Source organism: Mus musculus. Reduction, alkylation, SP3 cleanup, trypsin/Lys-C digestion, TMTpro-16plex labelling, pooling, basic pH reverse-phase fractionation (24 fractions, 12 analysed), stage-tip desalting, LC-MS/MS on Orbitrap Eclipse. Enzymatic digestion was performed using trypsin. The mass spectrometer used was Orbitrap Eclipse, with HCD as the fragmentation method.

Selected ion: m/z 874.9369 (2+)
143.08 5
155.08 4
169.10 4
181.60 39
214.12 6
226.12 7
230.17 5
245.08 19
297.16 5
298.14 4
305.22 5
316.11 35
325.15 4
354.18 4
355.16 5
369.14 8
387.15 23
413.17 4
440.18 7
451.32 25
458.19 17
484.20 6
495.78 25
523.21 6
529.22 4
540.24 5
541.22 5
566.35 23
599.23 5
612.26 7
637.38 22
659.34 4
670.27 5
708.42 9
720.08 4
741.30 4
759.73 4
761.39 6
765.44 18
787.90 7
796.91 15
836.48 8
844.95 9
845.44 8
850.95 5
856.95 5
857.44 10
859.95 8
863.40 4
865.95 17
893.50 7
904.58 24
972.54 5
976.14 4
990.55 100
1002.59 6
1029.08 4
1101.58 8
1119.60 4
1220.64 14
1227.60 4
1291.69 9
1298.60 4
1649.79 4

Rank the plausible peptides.
DEAAAATEPGAGAADK[TMTpro] (prob. 0.99)

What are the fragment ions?
ion	m/z
internal AA	143.08
internal PG	155.08
internal AAA	214.12
internal PGA	226.12
b2	245.08
intact tag	305.22
b3	316.11
internal PGAGA	354.18
internal EPGA	355.16
b4-H2O	369.14
b4	387.15
b5-H2O	440.18
y1	451.32
b5	458.19
y8 2+	495.78
b6	529.22
y2	566.35
b7-H2O	612.26
y3	637.38
y4	708.42
b8-H2O	741.30
y5	765.44
y6	836.48
y7	893.50
y8-H2O	972.54
y8	990.55
y9-H2O	1101.58
y9	1119.60
y10	1220.64
y11	1291.69

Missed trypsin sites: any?
Zero.

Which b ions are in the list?
b2, b3, b4, b5 and b6.

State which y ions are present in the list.
y1, y2, y3, y4, y5, y6, y7, y8, y9, y10 and y11.